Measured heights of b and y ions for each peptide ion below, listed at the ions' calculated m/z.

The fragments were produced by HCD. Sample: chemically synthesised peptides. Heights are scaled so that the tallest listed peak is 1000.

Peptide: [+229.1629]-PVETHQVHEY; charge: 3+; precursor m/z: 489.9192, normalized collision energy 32
-----
182.0812(350) y1
311.1237(30) y2
327.2230(20) b1
397.2239(200) b5^2
406.6879(100) y6^2
426.2914(390) b2
448.1827(230) y3
457.2118(100) y7^2
461.2532(1000) b6^2
510.7874(540) b7^2
547.2511(80) y4
555.3340(920) b3
579.3169(250) b8^2
643.8382(80) b9^2
656.3817(580) b4
675.3097(110) y5
793.4406(280) b5
812.3686(70) y6
921.4991(220) b6
1020.5676(310) b7
-----

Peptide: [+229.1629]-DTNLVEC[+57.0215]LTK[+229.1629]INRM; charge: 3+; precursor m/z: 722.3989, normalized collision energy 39
-----
306.1594(70) y2
345.1971(540) b1
420.2024(80) y3
446.2448(190) b2
533.2864(170) y4
552.8417(70) y7^2
560.2878(960) b3
632.8570(160) y8^2
673.3718(1000) b4
772.4402(270) b5
803.4545(130) y11^2
816.9552(120) b10^2
873.4973(200) b11^2
901.4828(330) b6
910.9998(190) y13^2
930.5187(170) b12^2
991.5920(110) y6
1264.7067(90) y8
1393.7493(140) y9
1492.8177(80) y10
-----

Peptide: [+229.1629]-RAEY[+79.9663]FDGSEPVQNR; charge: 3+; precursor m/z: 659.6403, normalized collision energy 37
-----
175.1190(180) y1
193.6393(80) b1^2
229.1579(20) b2^2
289.1619(80) y2
293.6791(340) b3^2
307.1745(220) y5^2
386.2713(50) b1
415.1940(280) b4^2
417.2205(190) y3
457.3084(20) b2
488.7282(90) b5^2
516.2889(130) y4
546.2416(810) b6^2
574.7524(210) b7^2
586.3510(50) b3
613.3416(1000) y5
618.2684(120) b8^2
682.7897(330) b9^2
731.3161(80) b10^2
742.3842(90) y6
780.8503(40) b11^2
829.4163(100) y7
886.4377(330) y8
901.9011(30) b13^2
976.4491(10) b5
1001.4647(80) y9
1091.4761(60) b6
1148.5331(50) y10
1235.5295(10) b8
1364.5721(30) b9
-----

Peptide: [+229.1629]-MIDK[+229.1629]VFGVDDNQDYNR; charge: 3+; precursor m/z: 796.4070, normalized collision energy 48
-----
175.1190(830) y1
289.1619(150) y2
361.2107(890) b1
452.2252(1000) y3
473.7934(310) b4^2
474.2948(380) b2
523.3276(210) b5^2
567.2521(70) y4
589.3217(890) b3
596.8619(100) b6^2
625.3726(130) b7^2
695.3107(30) y5
732.4203(60) b9^2
789.9337(30) b10^2
809.3536(340) y6
924.3806(120) y7
1045.6479(30) b5
1195.4974(30) y10
-----

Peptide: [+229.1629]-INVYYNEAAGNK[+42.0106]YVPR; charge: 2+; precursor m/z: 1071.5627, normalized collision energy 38
-----
175.1190(120) y1
272.1717(360) y2
343.2543(510) b1
371.2401(90) y3
457.2972(1000) b2
534.3035(100) y4
556.3656(490) b3
704.4090(50) y5
719.4290(320) b4
804.9146(60) b12^2
818.4519(30) y6
875.4734(60) y7
882.4922(110) b5
946.5105(70) y8
996.5352(80) b6
1017.5476(160) y9
1125.5778(80) b7
1146.5902(50) y10
1196.6149(50) b8
1260.6332(100) y11
1267.6520(40) b9
1423.6964(90) y12
1438.7164(30) b11
1586.7598(70) y13
1685.8282(20) y14
1799.8711(10) y15
-----

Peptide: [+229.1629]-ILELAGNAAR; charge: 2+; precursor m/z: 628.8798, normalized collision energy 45
-----
175.1190(1000) y1
246.1561(120) y2
317.1932(130) y3
343.2543(720) b1
431.2361(40) y4
456.3383(300) b2
488.2576(100) y5
559.2947(120) y6
585.3809(680) b3
672.3787(230) y7
698.4650(340) b4
769.5021(120) b5
801.4213(100) y8
826.5236(160) b6
914.5054(190) y9
940.5665(70) b7
1011.6036(20) b8
-----

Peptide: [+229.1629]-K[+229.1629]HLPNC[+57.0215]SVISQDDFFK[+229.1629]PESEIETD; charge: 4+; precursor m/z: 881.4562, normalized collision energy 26
-----
134.0448(51) y1
235.0925(179) y2
364.1351(26) y3
419.2892(51) b3^2
477.2191(26) y4
651.6803(51) b13^3
697.9026(77) b8^2
754.4446(103) b9^2
868.8119(1000) b16^3
919.3891(179) y8
944.1770(51) b18^3
977.0168(77) b13^2
1016.2019(128) b20^3
1050.5510(51) b14^2
1053.8966(77) b21^3
1096.9108(77) b22^3
1124.0852(26) b15^2
-----

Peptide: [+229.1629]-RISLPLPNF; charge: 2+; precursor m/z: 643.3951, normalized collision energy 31
-----
166.0863(30) y1
280.1292(160) y2
350.2394(30) b4^2
377.1819(1000) y3
386.2713(20) b1
398.7657(190) b5^2
455.3078(430) b6^2
490.2660(30) y4
499.3554(10) b2
503.8342(180) b7^2
560.8557(390) b8^2
586.3874(30) b3
587.3188(70) y5
699.4715(170) b4
796.5242(20) b5
909.6083(790) b6
-----